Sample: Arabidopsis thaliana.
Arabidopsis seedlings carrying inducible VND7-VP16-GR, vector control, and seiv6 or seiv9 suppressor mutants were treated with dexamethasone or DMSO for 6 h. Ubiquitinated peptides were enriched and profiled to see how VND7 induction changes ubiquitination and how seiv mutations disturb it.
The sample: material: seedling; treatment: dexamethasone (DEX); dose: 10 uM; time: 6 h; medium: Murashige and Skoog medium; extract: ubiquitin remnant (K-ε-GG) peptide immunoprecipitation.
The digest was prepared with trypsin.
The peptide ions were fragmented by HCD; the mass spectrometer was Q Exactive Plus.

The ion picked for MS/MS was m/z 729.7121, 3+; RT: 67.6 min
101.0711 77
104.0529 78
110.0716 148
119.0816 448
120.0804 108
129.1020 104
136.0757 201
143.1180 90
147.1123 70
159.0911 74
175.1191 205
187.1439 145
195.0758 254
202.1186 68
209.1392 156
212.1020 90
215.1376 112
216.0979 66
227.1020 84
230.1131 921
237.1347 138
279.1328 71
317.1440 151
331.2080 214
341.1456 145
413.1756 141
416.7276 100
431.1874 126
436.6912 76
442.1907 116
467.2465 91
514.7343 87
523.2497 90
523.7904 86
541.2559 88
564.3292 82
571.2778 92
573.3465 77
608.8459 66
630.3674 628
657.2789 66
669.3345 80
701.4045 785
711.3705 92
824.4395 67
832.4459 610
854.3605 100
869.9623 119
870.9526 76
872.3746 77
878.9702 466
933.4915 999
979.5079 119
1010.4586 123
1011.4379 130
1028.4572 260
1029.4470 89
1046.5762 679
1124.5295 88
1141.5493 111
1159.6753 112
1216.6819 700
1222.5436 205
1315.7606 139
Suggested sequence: TQSNPENTVGILTMAGK[GG]GVR
Est. probability: 99%
Mods: a diglycine remnant of ubiquitin on K17; Chemical formula: C90H155N29O32S; Theoretical neutral mass: 2186.1114 Da; Mass error: +1.4 ppm; Bonds covered: 15 of 19; Neutral mass: 2186.114 Da; Order not shown by the fragments: T1-Q2, P5-E6, N7-T8, G18-V19
Peaks accounted for: 101.07 is immonium Q | 104.05 is immonium M | 175.12 is y(1) | 187.14 is internal LT-CO | 202.12 is a(2) | 212.10 is b(2)-H2O | 215.14 is internal LT | 216.10 is internal QS | 227.10 is internal PE | 230.11 is b(2) | 317.14 is b(3) | 331.21 is y(3) | 341.15 is internal NPE | 413.18 is b(4)-H2O | 416.73 is y(7)²⁺ | 431.19 is b(4) | 442.19 is internal PENT | 467.25 is y(8)²⁺ | 523.79 is y(9)²⁺ | 573.35 is y(4) | 608.85 is y(11)²⁺ | 630.37 is y(5) | 657.28 is b(6) | 701.40 is y(6) | 832.45 is y(7) | 854.36 is b(8)-H2O | 869.96 is y(16)-H2O²⁺ | 872.37 is b(8) | 878.97 is y(16)²⁺ | 933.49 is y(8) | 979.51 is y(18)²⁺ | 1010.46 is b(10)-H2O | 1011.44 is b(10)-NH3 | 1028.46 is b(10) | 1046.58 is y(9) | 1124.53 is b(11)-NH3 | 1141.55 is b(11) | 1216.68 is y(11) | 1315.76 is y(12)